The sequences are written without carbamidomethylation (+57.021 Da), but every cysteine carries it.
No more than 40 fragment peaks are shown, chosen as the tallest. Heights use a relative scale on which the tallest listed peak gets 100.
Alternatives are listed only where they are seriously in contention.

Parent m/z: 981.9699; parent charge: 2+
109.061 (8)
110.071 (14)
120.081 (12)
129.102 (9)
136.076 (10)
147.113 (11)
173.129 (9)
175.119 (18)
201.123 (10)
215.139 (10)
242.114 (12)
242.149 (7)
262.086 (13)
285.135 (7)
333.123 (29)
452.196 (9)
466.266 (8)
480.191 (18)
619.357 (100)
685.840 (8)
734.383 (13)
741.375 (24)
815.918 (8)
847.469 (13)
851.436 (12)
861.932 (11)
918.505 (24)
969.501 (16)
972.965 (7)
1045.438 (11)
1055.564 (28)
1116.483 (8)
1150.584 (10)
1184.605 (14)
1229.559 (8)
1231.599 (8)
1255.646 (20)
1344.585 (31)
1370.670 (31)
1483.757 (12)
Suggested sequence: TCAFIDAEHALDPIYAR
ID confidence: firm
Other possibilities: none close
Elemental formula: C87H131N23O27S; Theoretical neutral mass: 1961.9305 Da; Precursor mass error: -2.7 ppm; Explained intensity: 75%; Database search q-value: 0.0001; Order not fixed by the main ion series: T1-C2, P13-A16
Ion assignments: y5+ = 619.357, b12+ = 1344.585, y12+ = 1370.670, b3+ = 333.123, y9+ = 1055.564, y8+ = 918.505, y11+ = 1255.646, b4+ = 480.191, y1+ = 175.119, y10+ = 1184.605, imm(H) = 110.071, b2+ = 262.086, y7+ = 847.469, y6+ = 734.383, y13+ = 1483.757, imm(F) = 120.081, y15++ = 851.436, b9+ = 1045.438, imm(Y) = 136.076, a4+ = 452.196, y12++ = 685.840, b11+ = 1229.559, b10+ = 1116.483, y14++ = 815.918, precursor-H2O++ = 972.965

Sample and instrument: Proteolysis was carried out with trypsin. Data were collected with HCD fragmentation on Orbitrap Exploris 480.